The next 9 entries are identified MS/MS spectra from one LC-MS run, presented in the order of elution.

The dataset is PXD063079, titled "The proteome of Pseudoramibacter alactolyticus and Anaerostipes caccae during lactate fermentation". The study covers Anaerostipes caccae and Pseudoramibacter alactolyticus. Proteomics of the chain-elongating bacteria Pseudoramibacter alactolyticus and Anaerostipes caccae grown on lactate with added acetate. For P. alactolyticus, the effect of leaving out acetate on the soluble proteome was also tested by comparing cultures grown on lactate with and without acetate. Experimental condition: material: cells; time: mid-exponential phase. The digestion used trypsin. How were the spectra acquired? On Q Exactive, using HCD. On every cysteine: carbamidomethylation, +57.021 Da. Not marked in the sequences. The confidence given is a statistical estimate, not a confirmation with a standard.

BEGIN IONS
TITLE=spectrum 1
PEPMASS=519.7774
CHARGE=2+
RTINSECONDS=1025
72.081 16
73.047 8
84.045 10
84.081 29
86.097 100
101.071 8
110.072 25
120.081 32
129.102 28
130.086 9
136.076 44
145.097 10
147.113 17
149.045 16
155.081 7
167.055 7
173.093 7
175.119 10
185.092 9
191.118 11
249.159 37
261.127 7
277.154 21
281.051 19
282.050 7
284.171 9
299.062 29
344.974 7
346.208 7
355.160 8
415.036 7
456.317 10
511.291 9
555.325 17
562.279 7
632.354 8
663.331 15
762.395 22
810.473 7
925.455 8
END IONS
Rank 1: IYVTTDAQK - 99%
Fragment annotation:
72.081 immonium V
84.045 immonium Q-NH3
84.081 immonium K-NH3
86.097 immonium L/I
101.071 immonium Q
129.102 y1-H2O
130.086 y1-NH3
136.076 immonium Y
147.113 y1
249.159 a2
277.154 b2
346.208 y3
562.279 y5
663.331 y6
762.395 y7
925.455 y8

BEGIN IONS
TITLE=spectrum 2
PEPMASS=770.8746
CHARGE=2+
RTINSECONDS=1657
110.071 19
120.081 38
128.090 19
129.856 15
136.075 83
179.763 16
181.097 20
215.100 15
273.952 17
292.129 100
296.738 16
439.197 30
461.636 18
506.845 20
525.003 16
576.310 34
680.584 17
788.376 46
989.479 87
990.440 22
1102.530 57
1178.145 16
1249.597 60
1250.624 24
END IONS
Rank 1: YQFISNPDSNTVR - 90%
Fragment annotation:
120.081 immonium F
136.075 immonium Y
292.129 b2
439.197 b3
576.310 y5
788.376 y7
989.479 y9
1102.530 y10
1249.597 y11

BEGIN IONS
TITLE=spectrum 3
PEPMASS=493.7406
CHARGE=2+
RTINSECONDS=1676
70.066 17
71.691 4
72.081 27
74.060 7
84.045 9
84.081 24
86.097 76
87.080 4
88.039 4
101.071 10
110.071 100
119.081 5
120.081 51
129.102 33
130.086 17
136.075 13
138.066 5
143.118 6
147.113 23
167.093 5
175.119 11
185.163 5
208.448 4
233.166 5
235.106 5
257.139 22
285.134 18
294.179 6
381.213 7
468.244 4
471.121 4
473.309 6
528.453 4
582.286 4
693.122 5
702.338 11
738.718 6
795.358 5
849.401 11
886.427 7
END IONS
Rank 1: HFSFSSFK - 99%
Fragment annotation:
84.081 immonium K-NH3
110.071 immonium H
120.081 immonium F
129.102 y1-H2O
130.086 y1-NH3
147.113 y1
235.106 int FS
257.139 a2
285.134 b2
294.179 y2
381.213 y3
468.244 y4
702.338 y6
849.401 y7

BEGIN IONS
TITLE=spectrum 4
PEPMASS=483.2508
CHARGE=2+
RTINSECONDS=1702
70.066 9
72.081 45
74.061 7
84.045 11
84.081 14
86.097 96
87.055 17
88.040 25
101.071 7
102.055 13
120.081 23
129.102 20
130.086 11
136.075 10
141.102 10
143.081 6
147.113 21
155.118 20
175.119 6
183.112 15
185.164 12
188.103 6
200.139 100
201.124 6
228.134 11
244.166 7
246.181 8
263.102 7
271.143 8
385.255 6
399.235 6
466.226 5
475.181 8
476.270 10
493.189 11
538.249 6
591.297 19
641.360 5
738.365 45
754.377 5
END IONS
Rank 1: NIFDETVK - 99%
Fragment annotation:
72.081 immonium V
74.061 immonium T
84.045 immonium E-H2O
84.081 immonium K-NH3
86.097 immonium L/I
87.055 a1
88.040 immonium D
102.055 immonium E
120.081 immonium F
129.102 y1-H2O
130.086 y1-NH3
147.113 y1
183.112 int TV-H2O
200.139 a2
201.124 int TV
228.134 b2
246.181 y2
263.102 int FD
476.270 y4
493.189 int FDET
591.297 y5
738.365 y6

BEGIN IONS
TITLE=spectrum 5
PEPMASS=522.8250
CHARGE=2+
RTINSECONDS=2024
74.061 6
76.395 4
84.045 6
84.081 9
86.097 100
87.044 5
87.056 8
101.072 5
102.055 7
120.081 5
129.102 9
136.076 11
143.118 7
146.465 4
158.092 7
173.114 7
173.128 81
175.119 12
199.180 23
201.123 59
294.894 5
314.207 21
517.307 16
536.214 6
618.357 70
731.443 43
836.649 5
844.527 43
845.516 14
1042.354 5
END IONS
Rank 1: SILITSAIAR - 99%
Fragment annotation:
74.061 immonium T
86.097 immonium L/I
158.092 y1-NH3
173.128 a2
175.119 y1
201.123 b2
314.207 b3
517.307 y5
618.357 y6
731.443 y7
844.527 y8

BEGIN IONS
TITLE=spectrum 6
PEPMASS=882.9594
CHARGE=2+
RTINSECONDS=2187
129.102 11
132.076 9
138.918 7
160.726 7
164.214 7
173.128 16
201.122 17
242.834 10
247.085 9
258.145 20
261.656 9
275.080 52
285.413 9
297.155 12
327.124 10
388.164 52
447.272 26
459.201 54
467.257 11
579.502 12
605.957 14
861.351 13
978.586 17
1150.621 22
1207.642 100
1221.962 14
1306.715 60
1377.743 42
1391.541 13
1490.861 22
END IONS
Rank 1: NCLAVGGDAAYLISGRK - 90%
Fragment annotation:
129.102 y1-H2O
173.128 int IS-CO
201.122 int IS
247.085 a2
258.145 int ISG
275.080 b2
388.164 b3
447.272 y4
459.201 b4
978.586 y9
1150.621 y11
1207.642 y12
1306.715 y13
1377.743 y14

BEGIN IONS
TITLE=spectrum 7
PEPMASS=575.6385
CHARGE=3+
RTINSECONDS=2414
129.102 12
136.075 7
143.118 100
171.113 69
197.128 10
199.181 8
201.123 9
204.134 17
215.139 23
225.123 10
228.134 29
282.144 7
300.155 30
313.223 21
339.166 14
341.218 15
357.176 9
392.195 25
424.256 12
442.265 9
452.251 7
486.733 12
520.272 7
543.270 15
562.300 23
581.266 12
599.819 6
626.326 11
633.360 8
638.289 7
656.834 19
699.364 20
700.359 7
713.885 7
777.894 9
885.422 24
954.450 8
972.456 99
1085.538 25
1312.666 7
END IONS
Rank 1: AVELGGLISGEHGIGMGK - 99%
Fragment annotation:
129.102 y1-H2O
143.118 a2
171.113 b2
201.123 int IS
204.134 y2
228.134 int LGG
282.144 b3-H2O
300.155 b3
341.218 int LGGL
357.176 int ELGG
392.195 y4
452.251 b5-H2O
486.733 y10++
543.270 y11++
562.300 y6
599.819 y12++
656.834 y14++
699.364 y7
777.894 y16++
885.422 y9
954.450 y10-H2O
972.456 y10
1085.538 y11
1312.666 y14

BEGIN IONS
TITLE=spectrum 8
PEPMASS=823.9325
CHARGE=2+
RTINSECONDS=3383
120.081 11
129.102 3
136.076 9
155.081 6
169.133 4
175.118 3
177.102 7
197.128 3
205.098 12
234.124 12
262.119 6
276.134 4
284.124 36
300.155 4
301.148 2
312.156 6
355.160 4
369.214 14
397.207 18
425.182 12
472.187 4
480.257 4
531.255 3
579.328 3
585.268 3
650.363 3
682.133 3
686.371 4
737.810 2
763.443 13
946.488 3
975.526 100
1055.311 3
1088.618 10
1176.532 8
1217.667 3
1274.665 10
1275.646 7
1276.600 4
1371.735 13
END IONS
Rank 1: GFAPGEIPDLAVSAFR - 99%
Fragment annotation:
120.081 immonium F
155.081 int PG
175.118 y1
177.102 a2
205.098 b2
276.134 b3
284.124 int PGE
300.155 int GEI
355.160 int APGE
397.207 int PGEI
480.257 y4
579.328 y5
650.363 y6
686.371 y13++
763.443 y7
975.526 y9
1088.618 y10
1217.667 y11
1274.665 y12
1371.735 y13

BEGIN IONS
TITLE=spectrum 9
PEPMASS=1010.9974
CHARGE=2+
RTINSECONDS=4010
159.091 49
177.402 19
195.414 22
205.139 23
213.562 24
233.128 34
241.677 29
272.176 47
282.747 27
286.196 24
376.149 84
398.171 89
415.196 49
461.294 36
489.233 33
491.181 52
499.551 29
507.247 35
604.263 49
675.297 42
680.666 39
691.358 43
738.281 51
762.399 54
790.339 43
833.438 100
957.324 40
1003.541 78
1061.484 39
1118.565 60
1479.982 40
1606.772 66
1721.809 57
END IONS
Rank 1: WLDPYDLDAVAAAIDGSTK - 99%
Fragment annotation:
159.091 immonium W
272.176 a2
376.149 int DPY
415.196 b3
489.233 y5-H2O
507.247 y5
604.263 int PYDLD
675.297 int PYDLDA
691.358 y7
762.399 y8
790.339 b6
833.438 y9
1003.541 y11
1118.565 y12
1606.772 y16
1721.809 y17